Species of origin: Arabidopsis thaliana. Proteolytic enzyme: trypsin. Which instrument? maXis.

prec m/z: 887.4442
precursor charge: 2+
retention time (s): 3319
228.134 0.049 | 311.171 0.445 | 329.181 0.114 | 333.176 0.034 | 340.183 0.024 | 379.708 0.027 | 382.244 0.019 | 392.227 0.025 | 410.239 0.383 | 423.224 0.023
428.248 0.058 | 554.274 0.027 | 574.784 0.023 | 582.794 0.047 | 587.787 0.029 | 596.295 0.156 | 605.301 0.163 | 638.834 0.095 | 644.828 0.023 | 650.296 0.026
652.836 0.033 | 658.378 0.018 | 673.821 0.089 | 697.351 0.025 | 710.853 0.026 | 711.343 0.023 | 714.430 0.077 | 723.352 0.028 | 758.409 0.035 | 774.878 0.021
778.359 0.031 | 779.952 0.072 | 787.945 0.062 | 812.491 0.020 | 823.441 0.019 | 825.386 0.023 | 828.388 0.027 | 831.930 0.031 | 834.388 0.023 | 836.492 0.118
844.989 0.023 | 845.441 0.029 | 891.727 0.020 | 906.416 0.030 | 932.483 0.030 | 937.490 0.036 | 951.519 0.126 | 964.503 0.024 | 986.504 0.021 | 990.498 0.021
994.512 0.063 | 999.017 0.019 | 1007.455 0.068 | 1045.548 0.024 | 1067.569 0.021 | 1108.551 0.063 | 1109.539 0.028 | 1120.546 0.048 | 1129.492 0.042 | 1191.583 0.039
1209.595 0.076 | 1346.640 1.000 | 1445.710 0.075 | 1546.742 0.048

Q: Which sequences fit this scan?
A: NLTVPELTQQMWDAK (0.99)

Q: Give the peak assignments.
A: y3 = 333.18, y5 = 650.30, y6 = 778.36, y7 = 906.42, y8 = 1007.46, y9 = 1120.55, y11 = 1346.64, y11^2 = 673.82, y12 = 1445.71, y12^2 = 723.35, y13 = 1546.74, b2 = 228.13, b3 = 329.18, b4 = 428.25, b3-18 = 311.17, b4-18 = 410.24, int(PEL) = 340.18, int(PELTQQ) = 697.35